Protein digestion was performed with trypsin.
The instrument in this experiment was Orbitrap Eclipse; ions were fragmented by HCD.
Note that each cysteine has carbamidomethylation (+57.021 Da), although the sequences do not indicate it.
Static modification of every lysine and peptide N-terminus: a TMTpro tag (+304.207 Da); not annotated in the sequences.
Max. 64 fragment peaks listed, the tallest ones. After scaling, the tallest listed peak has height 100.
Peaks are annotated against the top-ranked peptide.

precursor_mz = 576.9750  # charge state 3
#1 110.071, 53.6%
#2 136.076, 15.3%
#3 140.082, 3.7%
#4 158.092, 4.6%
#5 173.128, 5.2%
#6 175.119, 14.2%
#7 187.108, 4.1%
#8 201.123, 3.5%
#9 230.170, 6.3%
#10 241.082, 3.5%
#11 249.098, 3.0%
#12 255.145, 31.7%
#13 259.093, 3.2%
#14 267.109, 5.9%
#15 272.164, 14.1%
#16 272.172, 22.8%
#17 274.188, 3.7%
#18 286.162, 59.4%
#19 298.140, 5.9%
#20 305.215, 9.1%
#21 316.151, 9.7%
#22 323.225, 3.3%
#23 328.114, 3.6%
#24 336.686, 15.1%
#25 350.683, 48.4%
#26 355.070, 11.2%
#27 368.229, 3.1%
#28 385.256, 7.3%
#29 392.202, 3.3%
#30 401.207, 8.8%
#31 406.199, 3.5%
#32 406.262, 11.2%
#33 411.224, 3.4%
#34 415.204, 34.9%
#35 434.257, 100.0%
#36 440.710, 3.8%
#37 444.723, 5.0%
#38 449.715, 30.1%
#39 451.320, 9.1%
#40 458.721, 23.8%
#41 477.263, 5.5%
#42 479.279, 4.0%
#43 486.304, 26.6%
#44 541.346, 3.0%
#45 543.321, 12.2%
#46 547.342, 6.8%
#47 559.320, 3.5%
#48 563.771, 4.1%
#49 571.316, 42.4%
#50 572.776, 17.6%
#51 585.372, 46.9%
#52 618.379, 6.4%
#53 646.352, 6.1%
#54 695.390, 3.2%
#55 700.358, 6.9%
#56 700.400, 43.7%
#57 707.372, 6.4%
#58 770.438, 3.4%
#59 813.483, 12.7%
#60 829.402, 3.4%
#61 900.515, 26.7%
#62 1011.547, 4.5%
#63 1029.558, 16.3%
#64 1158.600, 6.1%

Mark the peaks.
175.119 y1 | 272.172 y2 | 385.256 y3 | 486.304 y4 | 585.372 y5 | 700.400 y6 | 813.483 y7 | 900.515 y8 | 1029.558 y9 | 1158.600 y10 | 434.257 b1 | 571.316 b2 | 286.162 b2^2 | 700.358 b3 | 350.683 b3^2 | 829.402 b4 | 415.204 b4^2 | 458.721 b5^2 | 572.776 b7^2 | 158.092 y1-17 | 255.145 y2-17 | 368.229 y3-17 | 1011.547 y9-18 | 406.199 b4-18^2 | 449.715 b5-18^2 | 563.771 b7-18^2 | 406.262 a1 | 543.321 a2 | 173.128 int(SL-28) | 201.123 int(SL) | 241.082 int(EE-18) | 249.098 int(HE-18) | 259.093 int(EE) | 267.109 int(HE) | 298.140 int(SLD-18) | 316.151 int(SLD) | 110.071 H immonium | 305.215 cleaved tag

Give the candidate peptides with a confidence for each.
EHEESLDVTIPR 99%

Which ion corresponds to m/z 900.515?
At m/z 900.515 the ion is y8, which denotes the last 8 residues (SLDVTIPR), charge 1+.